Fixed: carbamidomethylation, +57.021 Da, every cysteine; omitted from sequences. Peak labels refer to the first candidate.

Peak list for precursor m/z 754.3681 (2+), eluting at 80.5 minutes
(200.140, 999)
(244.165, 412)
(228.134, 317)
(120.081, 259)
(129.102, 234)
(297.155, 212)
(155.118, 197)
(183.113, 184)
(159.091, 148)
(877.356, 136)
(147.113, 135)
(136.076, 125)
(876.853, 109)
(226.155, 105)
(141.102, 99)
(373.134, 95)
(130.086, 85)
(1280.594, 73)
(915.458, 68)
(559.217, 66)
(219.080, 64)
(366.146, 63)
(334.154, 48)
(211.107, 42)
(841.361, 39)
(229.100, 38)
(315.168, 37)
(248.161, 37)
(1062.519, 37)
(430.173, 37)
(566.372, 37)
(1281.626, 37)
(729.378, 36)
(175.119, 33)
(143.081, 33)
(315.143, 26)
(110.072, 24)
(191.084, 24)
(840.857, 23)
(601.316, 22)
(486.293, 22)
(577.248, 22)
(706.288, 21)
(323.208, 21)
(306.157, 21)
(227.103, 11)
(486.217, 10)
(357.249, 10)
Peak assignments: 147.113 [y1+ +K] | 244.165 [y2+ +P] | 357.249 [y3+ +I] | 486.293 [y4+ +E] | 601.316 [y5+ +D] | 729.378 [y6+ +Q] | 915.458 [y7+ +W] | 1062.519 [y8+ +F] | 1280.594 [y10+ +SM] | 228.134 [b2+ +NI] | 315.168 [b3+ +S] | 129.102 [y1-H2O+] | 130.086 [y1-NH3+] | 226.155 [y2-H2O+] | 211.107 [b2-NH3+] | 297.155 [b3-H2O+] | 200.140 [a2+] | 191.084 [internal SM-CO] | 219.080 [internal SM] | 315.143 [internal WQ] | 334.154 [internal FW] | 366.146 [internal SMF] | 373.134 [internal QDE] | 430.173 [internal WQD] | 486.217 [internal QDEI] | 559.217 [internal WQDE] | 120.081 [F immonium] | 159.091 [W immonium]
Sequences that fit:
  NISMFWQDEIPK - 99%
Molecular formula: C69H102N16O20S; Calculated monoisotopic mass: 1506.7177 Da; Precursor mass error: +2.6 ppm; Intensity explained: 75%; Bonds covered: 10 of 11; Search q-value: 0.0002; Neutral mass: 1506.722 Da; Order taken from the database: N1-I2

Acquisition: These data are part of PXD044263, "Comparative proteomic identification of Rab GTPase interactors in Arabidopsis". Origin (species): Arabidopsis thaliana. The sample: strain: Col-0; material: roots; treatment: naphthyl acetic acid; dose: 5 µM; time: 3 days after treatment (17 days growth); medium: 0.3x Murashige and Skoog, 1% sucrose, liquid; extract: anti-GFP co-immunoprecipitation of crosslinked microsomes. Digest: trypsin. Acquired on Q Exactive.